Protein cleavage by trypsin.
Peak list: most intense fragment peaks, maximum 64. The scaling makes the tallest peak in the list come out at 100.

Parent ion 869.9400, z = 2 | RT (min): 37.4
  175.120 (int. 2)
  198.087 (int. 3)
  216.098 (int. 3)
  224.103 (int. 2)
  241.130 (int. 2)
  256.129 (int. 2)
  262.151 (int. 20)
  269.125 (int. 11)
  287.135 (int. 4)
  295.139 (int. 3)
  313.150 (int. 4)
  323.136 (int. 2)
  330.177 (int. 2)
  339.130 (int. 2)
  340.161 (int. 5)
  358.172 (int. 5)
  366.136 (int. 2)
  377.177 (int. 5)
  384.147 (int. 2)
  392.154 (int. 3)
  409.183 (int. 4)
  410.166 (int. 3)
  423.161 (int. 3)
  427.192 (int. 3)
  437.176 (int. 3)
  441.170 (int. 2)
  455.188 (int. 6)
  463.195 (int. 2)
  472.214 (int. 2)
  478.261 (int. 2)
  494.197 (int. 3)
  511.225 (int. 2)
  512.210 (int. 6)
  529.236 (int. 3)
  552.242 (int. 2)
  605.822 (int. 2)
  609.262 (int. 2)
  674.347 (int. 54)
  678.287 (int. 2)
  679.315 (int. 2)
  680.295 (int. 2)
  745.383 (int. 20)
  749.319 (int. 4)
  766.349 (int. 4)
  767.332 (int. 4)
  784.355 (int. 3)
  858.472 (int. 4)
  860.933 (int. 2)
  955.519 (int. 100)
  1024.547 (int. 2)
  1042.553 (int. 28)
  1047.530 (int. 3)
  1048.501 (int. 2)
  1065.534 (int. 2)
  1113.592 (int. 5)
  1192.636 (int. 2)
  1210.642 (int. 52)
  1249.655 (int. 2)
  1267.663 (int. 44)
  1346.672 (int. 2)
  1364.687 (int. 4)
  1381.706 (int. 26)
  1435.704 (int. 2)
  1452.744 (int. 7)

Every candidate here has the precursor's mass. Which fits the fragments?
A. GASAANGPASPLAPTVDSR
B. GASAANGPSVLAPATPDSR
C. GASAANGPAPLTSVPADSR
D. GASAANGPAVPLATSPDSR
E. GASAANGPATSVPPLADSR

A, GASAANGPASPLAPTVDSR. Matched b and y ions stand at 22 for A, 14 for B, 15 for C, 15 for D and 15 for E.

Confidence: firm
Fragment ions: 175.120 [y1], 198.087 [b3-18], 216.098 [b3], 256.129 [int. PAS], 262.151 [y2], 269.125 [b4-18], 287.135 [b4], 313.150 [int. GPAS], 330.177 [a5], 340.161 [b5-18], 358.172 [b5], 377.177 [y3], 455.188 [b6-17], 472.214 [b6], 478.261 [y9^2], 511.225 [b7-18], 512.210 [b7-17], 529.236 [b7], 605.822 [y12^2], 609.262 [b8-17], 674.347 [y6], 679.315 [b9-18], 680.295 [b9-17], 745.383 [y7], 766.349 [b10-18], 767.332 [b10-17], 784.355 [b10], 858.472 [y8], 860.933 [parent-18^2], 955.519 [y9], 1024.547 [y10-18], 1042.553 [y10], 1047.530 [b13-18], 1048.501 [b13-17], 1065.534 [b13], 1113.592 [y11], 1192.636 [y12-18], 1210.642 [y12], 1249.655 [y13-18], 1267.663 [y13], 1364.687 [y14-17], 1381.706 [y14], 1435.704 [y15-17], 1452.744 [y15]